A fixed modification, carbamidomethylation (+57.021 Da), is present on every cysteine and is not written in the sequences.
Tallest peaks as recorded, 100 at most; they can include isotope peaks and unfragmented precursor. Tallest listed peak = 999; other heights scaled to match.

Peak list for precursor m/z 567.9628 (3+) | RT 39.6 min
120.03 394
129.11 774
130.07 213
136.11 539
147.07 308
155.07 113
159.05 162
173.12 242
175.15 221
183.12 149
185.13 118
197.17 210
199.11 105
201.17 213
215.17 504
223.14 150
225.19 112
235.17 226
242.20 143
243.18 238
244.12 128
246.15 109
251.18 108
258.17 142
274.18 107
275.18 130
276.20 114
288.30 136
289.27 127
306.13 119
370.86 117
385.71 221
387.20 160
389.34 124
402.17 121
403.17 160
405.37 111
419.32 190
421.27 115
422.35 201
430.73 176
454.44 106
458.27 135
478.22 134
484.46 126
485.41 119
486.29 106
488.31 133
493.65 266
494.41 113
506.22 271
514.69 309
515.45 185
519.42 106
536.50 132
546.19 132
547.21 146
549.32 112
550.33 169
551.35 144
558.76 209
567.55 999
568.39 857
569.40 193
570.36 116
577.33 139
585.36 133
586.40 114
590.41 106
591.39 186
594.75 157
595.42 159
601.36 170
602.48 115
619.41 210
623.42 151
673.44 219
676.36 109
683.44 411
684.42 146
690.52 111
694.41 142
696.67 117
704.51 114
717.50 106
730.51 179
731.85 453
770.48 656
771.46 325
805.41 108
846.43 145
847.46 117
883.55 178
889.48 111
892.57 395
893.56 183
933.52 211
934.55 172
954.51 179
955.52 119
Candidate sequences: {"EIVGDPHALPPQICR": "near certain, 99%"}
PTMs: only the fixed ones
Calculated monoisotopic mass: 1700.8668 Da
Matched intensity: 13%
Bond coverage: 6 of 14
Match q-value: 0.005
Protein's organism: Exaiptasia diaphana
Observed mass: 1700.867 Da
Order not fixed by the main ion series: E1-I2, V3-H7, P11-C14
What each peak is:
ion	m/z
y1	175.15
y5	673.44
y6	770.48
y7	883.55
y8	954.51
b2	243.18
a2	215.17
y6 iso1	771.46
y8 iso1	955.52

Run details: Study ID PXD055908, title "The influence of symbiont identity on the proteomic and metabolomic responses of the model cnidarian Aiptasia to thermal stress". Sample: Exaiptasia diaphana. Sample details: material: host tissue fraction (symbionts removed). Peptides were produced with trypsin as the protease. Instrument: Orbitrap Fusion Lumos; fragmentation: HCD. Low-resolution MS/MS; allow 0.5 m/z on fragment masses.